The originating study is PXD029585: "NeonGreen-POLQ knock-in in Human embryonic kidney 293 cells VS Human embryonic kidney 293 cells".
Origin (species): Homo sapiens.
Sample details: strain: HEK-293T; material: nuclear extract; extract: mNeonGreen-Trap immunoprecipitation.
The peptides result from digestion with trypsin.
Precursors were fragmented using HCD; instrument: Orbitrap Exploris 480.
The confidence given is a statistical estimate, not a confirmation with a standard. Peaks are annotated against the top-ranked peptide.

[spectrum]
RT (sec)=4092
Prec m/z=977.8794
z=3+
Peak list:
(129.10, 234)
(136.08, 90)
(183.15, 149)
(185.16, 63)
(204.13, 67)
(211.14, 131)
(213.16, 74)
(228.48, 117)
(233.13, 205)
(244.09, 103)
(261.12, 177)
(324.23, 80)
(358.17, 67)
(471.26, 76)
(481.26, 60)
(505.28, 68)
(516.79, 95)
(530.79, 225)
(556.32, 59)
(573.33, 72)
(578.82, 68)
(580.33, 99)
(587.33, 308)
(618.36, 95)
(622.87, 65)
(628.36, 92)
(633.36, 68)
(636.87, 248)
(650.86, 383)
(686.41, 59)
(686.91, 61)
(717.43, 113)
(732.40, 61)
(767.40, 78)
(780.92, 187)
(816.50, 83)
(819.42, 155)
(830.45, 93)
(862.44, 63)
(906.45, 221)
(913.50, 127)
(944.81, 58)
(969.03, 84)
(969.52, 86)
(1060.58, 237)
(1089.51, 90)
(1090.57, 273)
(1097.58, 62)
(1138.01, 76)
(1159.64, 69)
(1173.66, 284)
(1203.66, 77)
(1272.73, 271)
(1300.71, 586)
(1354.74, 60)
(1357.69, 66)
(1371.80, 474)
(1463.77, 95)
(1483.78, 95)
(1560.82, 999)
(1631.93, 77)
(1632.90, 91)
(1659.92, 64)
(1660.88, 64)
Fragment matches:
204.13 → y2
633.36 → y6
819.42 → y8
906.45 → y9
1090.57 → y11
1203.66 → y12
1300.71 → y13
650.86 → y13^2
1463.77 → y14
732.40 → y14^2
1560.82 → y15
780.92 → y15^2
830.45 → y16^2
767.40 → b8
481.26 → b10^2
1060.58 → b11
530.79 → b11^2
1173.66 → b12
587.33 → b12^2
1272.73 → b13
636.87 → b13^2
1371.80 → b14
686.41 → b14^2
1631.93 → b16
129.10 → y1-H2O
578.82 → b12-NH3^2
628.36 → b13-NH3^2
183.15 → PI-CO internal
185.16 → VL-CO internal
211.14 → PI internal
213.16 → VL internal
233.13 → PY-CO internal
244.09 → EN internal
261.12 → PY internal
324.23 → PIL internal
358.17 → PYP internal
471.26 → PYPI internal
505.28 → PGGPPV internal
136.08 → immonium Y
686.91 → b14^2 isotope
Candidate: IKAENPGGPPVLVVPYPILASGETAKEGK
Match probability: 0.99
Modifications: none; Calculated mass: 2930.6117 Da; Mass error: +1.6 ppm; Intensity explained: 79%; Backbone bonds with an ion: 14 of 28; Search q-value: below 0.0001; Taxon: Homo sapiens; Measured neutral mass: 2930.616 Da